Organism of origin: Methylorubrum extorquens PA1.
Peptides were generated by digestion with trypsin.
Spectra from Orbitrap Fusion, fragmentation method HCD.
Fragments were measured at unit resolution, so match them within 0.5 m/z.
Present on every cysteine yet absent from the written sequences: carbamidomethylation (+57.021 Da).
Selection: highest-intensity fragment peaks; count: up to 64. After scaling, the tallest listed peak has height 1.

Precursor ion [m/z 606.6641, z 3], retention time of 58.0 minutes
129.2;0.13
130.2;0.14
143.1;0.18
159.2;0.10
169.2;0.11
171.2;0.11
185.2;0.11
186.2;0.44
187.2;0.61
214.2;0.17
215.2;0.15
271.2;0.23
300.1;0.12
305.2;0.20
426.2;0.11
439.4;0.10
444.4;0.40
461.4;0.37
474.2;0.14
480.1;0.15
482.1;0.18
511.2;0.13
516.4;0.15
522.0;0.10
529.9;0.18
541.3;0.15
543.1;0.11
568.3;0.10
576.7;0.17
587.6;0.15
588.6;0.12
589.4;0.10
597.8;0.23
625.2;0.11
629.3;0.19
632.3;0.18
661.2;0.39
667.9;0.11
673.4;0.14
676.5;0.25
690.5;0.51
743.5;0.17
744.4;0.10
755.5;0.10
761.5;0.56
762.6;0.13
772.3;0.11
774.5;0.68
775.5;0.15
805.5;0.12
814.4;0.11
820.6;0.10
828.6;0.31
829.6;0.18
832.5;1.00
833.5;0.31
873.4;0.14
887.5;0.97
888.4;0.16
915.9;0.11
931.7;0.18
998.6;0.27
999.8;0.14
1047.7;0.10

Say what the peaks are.
y_3: 305.2
y_5: 461.4
y_7: 690.5
y_8: 761.5
y_9: 832.5
y_10: 931.7
b_2: 143.1
b_7: 661.2
b_8: 774.5
b_9: 887.5
b_9++: 444.4
y_1-H2O: 129.2
y_1-NH3: 130.2
y_7-NH3: 673.4
y_8-H2O: 743.5
y_8-H2O 13C: 744.4
y_8 13C: 762.6
b_8 13C: 775.5
y_9 13C: 833.5
b_9 13C: 888.4

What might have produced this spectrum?
AAGFKDAILVAANDGVGTK (prob. 99%)

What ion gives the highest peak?
The annotation at m/z 832.5 is y_9, which stands for the last 9 residues (AANDGVGTK), charge 1+.

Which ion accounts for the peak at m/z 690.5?
That peak, m/z 690.5, is y_7: the last 7 residues (NDGVGTK), charge 1+.

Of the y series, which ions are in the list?
y3, y5, y7, y8, y9 and y10.